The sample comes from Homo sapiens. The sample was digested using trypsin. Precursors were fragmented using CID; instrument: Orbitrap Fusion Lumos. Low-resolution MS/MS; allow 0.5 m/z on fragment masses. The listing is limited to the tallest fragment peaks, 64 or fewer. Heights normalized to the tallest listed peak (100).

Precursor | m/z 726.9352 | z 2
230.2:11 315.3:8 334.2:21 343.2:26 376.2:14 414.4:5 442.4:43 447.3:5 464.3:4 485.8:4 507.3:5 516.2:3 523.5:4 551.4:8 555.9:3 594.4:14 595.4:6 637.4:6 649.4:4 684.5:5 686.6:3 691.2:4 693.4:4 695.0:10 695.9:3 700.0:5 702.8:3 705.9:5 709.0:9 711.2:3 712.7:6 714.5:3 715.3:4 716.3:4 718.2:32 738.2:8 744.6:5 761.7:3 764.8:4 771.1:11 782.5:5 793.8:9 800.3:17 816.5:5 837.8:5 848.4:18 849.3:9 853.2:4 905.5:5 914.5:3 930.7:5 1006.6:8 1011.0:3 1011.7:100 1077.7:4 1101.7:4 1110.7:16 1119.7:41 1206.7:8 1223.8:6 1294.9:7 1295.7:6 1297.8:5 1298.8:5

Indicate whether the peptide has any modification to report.
Yes, the following: a TMT 6/10/11-plex tag on the N-terminus and a TMT 6/10/11-plex tag on K8.

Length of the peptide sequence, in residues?
It contains 8 residues.

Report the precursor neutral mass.
1451.856 Da; that is (m/z − 1.00728) times 2.

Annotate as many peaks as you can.
y1+ (376.2) | y2+ (523.5) | y3+ (637.4) | y4+ (800.3) | y5+ (914.5) | y6+ (1011.7) | y7+ (1110.7) | y7++ (555.9) | b1+ (343.2) | b2+ (442.4) | b5+ (816.5) | b6+ (930.7) | b7+ (1077.7) | y4-H2O+ (782.5) | a1+ (315.3) | a2+ (414.4) | p-H2O++ (718.2)

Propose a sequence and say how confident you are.
[+229.1629]-LVPNYNFK[+229.1629], probability 99%

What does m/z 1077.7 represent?
At m/z 1077.7: b7+, corresponding to the first 7 residues (LVPNYNF), charge 1+.